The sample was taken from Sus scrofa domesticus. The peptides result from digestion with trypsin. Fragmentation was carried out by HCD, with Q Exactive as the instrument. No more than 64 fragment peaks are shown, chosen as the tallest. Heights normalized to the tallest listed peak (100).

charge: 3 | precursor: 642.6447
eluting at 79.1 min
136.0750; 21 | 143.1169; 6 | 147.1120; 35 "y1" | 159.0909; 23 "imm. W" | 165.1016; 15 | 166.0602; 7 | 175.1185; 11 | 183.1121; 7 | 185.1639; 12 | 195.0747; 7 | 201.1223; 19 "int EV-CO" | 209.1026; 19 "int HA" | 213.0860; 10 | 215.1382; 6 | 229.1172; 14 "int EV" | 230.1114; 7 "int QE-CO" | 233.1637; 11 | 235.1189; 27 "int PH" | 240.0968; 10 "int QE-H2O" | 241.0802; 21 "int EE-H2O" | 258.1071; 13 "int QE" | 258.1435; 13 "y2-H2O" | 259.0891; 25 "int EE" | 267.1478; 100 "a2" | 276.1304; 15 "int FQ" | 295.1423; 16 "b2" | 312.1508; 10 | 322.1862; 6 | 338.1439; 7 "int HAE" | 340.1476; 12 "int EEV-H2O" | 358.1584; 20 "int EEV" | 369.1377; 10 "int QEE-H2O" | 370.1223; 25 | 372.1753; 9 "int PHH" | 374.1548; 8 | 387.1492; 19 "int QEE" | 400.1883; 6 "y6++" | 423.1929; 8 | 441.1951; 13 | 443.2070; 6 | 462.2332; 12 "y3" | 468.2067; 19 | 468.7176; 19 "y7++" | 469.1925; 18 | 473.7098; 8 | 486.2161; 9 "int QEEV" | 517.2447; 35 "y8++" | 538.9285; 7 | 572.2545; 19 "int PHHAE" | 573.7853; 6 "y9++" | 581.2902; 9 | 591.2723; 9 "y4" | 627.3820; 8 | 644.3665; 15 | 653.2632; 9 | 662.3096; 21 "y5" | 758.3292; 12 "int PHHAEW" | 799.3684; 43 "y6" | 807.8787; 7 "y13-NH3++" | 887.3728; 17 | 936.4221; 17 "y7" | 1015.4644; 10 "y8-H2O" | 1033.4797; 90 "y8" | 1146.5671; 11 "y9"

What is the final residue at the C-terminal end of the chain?
Lysine (K)

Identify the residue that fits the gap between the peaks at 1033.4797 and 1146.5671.
The gap comes to 113.0874. The residue that fits is leucine or isoleucine (L/I), residue mass 113.0841.

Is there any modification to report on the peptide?
No, none to report.

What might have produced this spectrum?
FFQEEVIPHHAEWEK, probability 99%

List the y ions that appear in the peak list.
y1, y3, y4, y5, y6, y7, y8 and y9.

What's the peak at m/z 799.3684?
The signal at m/z 799.3684 is annotated y6: the last 6 residues (HAEWEK), charge 1+.

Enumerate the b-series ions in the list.
b2.